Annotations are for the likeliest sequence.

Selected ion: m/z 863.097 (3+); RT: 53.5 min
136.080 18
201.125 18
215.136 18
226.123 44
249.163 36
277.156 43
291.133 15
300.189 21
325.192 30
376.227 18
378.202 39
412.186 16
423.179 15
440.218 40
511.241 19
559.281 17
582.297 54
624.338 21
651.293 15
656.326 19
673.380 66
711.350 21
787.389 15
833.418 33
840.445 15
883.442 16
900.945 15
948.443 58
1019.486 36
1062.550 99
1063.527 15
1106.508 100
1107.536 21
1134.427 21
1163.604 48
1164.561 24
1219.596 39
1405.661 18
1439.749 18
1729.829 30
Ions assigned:
ion	m/z
y3 +QTK	376.227
y6 +PSL	673.380
y7 +C[Carbamidomethyl]	833.418
y8 +D	948.443
y9 +A	1019.486
y10 +S	1106.508
y11 +I	1219.596
y13 +DA	1405.661
y16 +PQV	1729.829
y17^2 +A	900.945
b2 +SI	201.125
b3 +V	300.189
b7-18	656.326
b9-18	840.445
internal-PQVD	440.218
internal-PQVDAI	624.338
Call: SIVTSDALAPQVDAISADC[Carbamidomethyl]PSLQTK
Est. probability: 99%
Competing matches: n/a
Chemical formula: C109H183N29O41S
Matched intensity: 45%
Bond coverage: 12 of 24
Measured neutral mass: 2586.269 Da
Order not fixed by the main ion series: S1-I2, T4-L8, P10-V12, D13-A14, P20-L22, Q23-K25

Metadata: Proteins were cut into peptides with trypsin.